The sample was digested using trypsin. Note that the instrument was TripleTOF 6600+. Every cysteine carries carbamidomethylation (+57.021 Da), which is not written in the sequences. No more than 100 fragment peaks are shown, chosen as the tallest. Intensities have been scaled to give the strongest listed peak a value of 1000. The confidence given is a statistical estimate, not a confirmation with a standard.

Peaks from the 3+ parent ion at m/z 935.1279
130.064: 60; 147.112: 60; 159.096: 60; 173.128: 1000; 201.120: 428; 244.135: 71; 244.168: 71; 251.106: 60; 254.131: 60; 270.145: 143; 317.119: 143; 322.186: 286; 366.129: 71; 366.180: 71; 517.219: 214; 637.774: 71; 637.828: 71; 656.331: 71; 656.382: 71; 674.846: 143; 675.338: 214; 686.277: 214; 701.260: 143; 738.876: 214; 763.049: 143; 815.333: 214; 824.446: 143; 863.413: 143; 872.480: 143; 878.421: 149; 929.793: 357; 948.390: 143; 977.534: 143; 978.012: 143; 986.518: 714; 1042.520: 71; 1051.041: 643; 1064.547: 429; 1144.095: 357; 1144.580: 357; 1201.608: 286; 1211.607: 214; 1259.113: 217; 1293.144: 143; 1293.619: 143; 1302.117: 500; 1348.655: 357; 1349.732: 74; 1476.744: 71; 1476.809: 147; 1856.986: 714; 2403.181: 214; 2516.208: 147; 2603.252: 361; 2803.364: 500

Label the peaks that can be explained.
173.128 a2+, 201.120 b2+, 270.145 b3-H2O+, 322.186 y2+, 517.219 b5+, 674.846 y11++, 675.338 y5-NH3+, 686.277 b6-NH3+, 738.876 y12++, 815.333 b7-NH3+, 878.421 y7+, 978.012 y17-NH3++, 986.518 y17++, 1042.520 y18-NH3++, 1051.041 y18++, 1064.547 y9+, 1144.095 y19++, 1201.608 y20++, 1211.607 y10+, 1293.144 y22-H2O++, 1293.619 y22-NH3++, 1302.117 y22++, 1348.655 y11+, 1476.744 y12+, 1856.986 y16+, 2516.208 y21+, 2603.252 y22+, 2803.364 precursor+

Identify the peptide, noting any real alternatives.
SISNDWEDPLAVKHFSVEGQLEFR
Certainty: 99%